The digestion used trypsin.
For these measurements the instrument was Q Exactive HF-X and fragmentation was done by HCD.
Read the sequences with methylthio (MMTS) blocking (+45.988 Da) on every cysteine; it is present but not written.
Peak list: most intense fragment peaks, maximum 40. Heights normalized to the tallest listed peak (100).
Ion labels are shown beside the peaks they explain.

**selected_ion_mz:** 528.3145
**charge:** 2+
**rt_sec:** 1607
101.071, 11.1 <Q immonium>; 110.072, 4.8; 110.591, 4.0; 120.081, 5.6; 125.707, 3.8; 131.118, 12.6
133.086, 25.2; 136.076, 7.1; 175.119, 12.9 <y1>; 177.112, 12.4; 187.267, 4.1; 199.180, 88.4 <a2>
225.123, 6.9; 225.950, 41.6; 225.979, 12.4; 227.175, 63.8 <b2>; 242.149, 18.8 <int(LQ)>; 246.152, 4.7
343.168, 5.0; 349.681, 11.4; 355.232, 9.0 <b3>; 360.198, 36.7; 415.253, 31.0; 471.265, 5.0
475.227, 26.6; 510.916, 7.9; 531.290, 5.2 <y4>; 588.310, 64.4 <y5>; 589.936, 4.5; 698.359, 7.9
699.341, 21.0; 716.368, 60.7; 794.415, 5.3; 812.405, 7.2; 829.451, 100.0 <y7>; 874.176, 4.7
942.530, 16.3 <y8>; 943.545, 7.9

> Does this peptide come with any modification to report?
No modification to report.

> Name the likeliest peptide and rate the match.
  LLQIGNELR [secure]